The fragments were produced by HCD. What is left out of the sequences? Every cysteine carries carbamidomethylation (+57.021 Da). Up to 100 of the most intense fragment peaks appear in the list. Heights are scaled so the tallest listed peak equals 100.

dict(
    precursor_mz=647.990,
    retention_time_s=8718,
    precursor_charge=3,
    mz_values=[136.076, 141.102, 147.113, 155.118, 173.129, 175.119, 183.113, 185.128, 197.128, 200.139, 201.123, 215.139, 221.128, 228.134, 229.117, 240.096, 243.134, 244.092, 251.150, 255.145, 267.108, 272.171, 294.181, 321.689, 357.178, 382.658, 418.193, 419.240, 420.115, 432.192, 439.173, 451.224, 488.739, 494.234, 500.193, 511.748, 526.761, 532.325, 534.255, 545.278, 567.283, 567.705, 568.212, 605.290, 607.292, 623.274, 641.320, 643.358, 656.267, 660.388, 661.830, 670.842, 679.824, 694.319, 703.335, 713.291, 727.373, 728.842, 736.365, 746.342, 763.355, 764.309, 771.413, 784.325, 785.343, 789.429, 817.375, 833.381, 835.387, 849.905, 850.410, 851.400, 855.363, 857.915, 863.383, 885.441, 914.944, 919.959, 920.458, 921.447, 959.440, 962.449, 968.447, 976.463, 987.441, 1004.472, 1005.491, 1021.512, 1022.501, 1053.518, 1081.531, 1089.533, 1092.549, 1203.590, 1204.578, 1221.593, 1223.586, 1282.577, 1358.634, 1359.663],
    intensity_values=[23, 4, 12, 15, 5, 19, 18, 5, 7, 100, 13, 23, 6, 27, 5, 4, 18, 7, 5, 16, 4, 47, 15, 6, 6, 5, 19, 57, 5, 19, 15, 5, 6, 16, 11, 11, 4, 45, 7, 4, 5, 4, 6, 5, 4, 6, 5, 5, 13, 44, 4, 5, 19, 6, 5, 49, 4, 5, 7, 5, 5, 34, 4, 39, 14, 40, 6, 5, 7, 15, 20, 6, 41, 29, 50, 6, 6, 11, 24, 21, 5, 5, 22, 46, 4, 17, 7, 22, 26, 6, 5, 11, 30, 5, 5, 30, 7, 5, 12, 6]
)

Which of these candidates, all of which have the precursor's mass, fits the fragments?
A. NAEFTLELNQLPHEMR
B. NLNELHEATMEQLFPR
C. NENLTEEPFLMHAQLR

B; NLNELHEATMEQLFPR. Ion matches (b and y): 1 for A, 20 for B and 3 for C.

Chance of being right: 0.99
Ions assigned: 175.119 y1 | 272.171 y2 | 419.240 y3 | 532.325 y4 | 660.388 y5 | 789.429 y6 | 920.458 y7 | 1021.512 y8 | 1092.549 y9 | 1221.593 y10 | 1358.634 y11 | 679.824 y11 2+ | 736.365 y12 2+ | 857.915 y14 2+ | 228.134 b2 | 850.410 b7 | 921.447 b8 | 1022.501 b9 | 511.748 b9 2+ | 1282.577 b11 | 255.145 y2-NH3 | 643.358 y5-NH3 | 771.413 y6-H2O | 1203.590 y10-H2O | 1204.578 y10-NH3 | 727.373 y12-H2O 2+ | 567.283 b5-NH3 | 833.381 b7-NH3 | 1004.472 b9-H2O | 200.139 a2 | 215.139 internal EL-CO | 243.134 internal EL | 244.092 internal NE | 251.150 internal LH | 267.108 internal HE | 357.178 internal LNE | 494.234 internal NELH